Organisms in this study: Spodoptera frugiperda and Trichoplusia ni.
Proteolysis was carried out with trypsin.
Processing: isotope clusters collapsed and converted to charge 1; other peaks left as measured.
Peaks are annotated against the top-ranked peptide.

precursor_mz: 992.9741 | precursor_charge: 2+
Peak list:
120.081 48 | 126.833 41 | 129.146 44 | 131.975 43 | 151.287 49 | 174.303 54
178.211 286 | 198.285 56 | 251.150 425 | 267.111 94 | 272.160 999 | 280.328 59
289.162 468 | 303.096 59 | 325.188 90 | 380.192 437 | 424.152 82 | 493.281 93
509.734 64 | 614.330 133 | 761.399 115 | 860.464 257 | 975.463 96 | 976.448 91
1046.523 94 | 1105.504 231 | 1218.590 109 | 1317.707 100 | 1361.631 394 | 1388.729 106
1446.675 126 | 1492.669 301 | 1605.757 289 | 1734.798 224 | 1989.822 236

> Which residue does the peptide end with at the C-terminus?
R = arginine.

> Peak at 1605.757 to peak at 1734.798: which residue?
A gap of 129.041 fits glutamate (E), residue mass 129.043.

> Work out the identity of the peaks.
y2 +NR at 289.162, y5 +PID at 614.330, y6 +F at 761.399, y7 +V at 860.464, y9 +AD at 1046.523, y12 +GEE at 1361.631, y13 +M at 1492.669, y14 +L at 1605.757, y15 +E at 1734.798, b2 +LH at 251.150, b3 +E at 380.192, b4 +L at 493.281, HE internal at 267.111, F immonium at 120.081

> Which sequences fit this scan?
LHELMGEEADVFPIDNR [0.99]

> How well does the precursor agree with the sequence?
Referenced to the computed m/z of 992.9753, the error is -1.2 ppm.